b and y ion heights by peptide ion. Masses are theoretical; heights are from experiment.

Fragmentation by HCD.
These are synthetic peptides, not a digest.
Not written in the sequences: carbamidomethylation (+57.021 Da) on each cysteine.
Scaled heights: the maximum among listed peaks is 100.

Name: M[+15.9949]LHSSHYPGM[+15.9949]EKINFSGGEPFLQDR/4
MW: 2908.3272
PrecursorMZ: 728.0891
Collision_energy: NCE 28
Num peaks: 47
175.119 6 y1
261.127 3 b2
290.146 2 y2
355.158 14 b6++
388.208 100 y6++
398.186 4 b3
418.204 10 y3
436.690 18 b7++
452.730 1 y7++
485.216 2 b8++
485.218 2 b4
513.727 2 b9++
531.289 19 y4
553.254 3 b14+++
553.267 3 y10++
572.250 2 b5
602.276 2 b15+++
626.801 1 y11++
631.287 6 b16+++
650.294 2 b17+++
669.301 4 b18+++
678.357 19 y5
679.995 17 y18+++
683.823 2 y12++
709.309 21 b6
712.316 44 b19+++
734.349 4 y19+++
740.365 3 y13++
744.666 9 b20+++
772.355 3 b13++
775.410 93 y6
829.377 3 b14++
838.057 4 y22+++
872.372 22 b7
883.743 4 y23+++
902.911 5 b15++
904.452 5 y7
946.427 3 b16++
961.474 6 y8
970.962 3 y17++
974.938 2 b17++
1003.448 5 b18++
1018.495 15 y9
1019.489 25 y18++
1067.970 25 b19++
1105.527 8 y10
1366.639 2 y12

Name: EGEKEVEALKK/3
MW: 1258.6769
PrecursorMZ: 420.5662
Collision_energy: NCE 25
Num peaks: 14
147.113 31 y1
230.168 37 y4++
275.208 24 y2
294.689 18 y5++
344.224 23 y6++
388.292 35 y3
459.329 100 y4
472.792 15 y8++
537.314 11 y9++
557.293 18 b10++
565.824 32 y10++
573.251 6 b5
588.372 71 y5
672.320 7 b6

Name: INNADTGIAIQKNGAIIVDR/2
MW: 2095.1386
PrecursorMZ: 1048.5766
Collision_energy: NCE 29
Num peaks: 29
175.119 37 y1
228.134 14 b2
290.146 13 y2
342.177 14 b3
389.214 17 y3
413.214 9 b4
502.298 19 y4
528.241 11 b5
629.289 7 b6
686.310 15 b7
734.436 24 y14++
743.441 28 y7
784.960 50 y15++
799.394 10 b8
857.484 37 y8
870.432 17 b9
935.013 31 y18++
983.516 18 b10
985.579 31 y9
992.035 26 y19++
1113.637 65 y10
1226.722 53 y11
1297.759 100 y12
1410.843 13 y13
1467.864 36 y14
1481.771 8 b15
1568.912 15 y15
1683.939 14 y16
1922.034 12 b19

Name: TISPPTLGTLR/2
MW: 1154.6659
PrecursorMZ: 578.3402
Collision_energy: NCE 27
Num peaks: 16
175.119 1 y1
215.139 25 b2
288.203 1 y2
302.171 17 b3
379.232 12 y7++
389.251 1 y3
399.224 1 b4
427.758 100 y8++
446.272 5 y4
471.274 33 y9++
496.277 1 b5
559.356 2 y5
660.404 4 y6
757.457 35 y7
854.509 26 y8
941.541 60 y9

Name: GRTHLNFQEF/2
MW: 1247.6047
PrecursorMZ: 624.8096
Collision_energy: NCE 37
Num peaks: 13
166.086 49 y1
214.130 5 b2
283.164 14 b5++
315.178 4 b3
340.185 100 b6++
413.720 43 b7++
452.236 64 b4
477.749 8 b8++
565.320 32 b5
679.363 51 b6
826.432 23 b7
954.490 10 b8
1083.533 3 b9

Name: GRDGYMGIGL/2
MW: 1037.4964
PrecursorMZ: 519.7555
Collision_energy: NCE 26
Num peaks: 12
132.102 28 y1
189.123 72 y2
302.207 4 y3
359.229 2 y4
369.155 6 b7++
425.697 2 b8++
490.269 2 y5
549.242 6 b5
680.282 15 b6
737.304 59 b7
850.388 100 b8
907.409 33 b9